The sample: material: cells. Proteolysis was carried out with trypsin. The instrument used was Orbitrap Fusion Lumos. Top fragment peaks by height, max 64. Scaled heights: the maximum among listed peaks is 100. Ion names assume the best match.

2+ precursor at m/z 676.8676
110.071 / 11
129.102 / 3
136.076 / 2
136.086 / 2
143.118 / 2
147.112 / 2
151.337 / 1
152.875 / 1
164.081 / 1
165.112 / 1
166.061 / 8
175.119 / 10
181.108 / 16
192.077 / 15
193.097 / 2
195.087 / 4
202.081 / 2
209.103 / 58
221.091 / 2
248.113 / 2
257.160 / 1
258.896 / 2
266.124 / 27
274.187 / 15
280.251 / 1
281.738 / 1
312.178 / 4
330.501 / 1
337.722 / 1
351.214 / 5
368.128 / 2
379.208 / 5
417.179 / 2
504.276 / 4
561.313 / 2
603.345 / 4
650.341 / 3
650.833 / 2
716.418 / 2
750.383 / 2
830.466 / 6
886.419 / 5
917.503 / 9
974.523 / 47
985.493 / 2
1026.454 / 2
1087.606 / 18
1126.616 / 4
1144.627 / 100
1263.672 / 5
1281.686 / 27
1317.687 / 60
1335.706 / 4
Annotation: y1 +R = 175.119, y2 +V = 274.187, y4 +TE = 504.276, y5 +V = 603.345, y7 +NL = 830.466, y8 +S = 917.503, y9 +G = 974.523, y10 +L = 1087.606, y11 +G = 1144.627, y12 +H = 1281.686, b2 +AH = 209.103, b3 +G = 266.124, b4 +L = 379.208, b8 = 750.383, y2-NH3 = 257.160, y11-H2O = 1126.616, y12-H2O = 1263.672, b3-H2O = 248.113, a2 = 181.108, a4 = 351.214, internal-HG = 195.087, internal-SN = 202.081, imm H = 110.071
ID: AHGLGSNLVTEVR
Estimated probability: 99%
Next best: none found
Mods: none; Monoisotopic mass: 1351.7208 Da; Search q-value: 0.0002; Measured neutral mass: 1351.721 Da; Order not shown by the fragments: N7-L8, T10-E11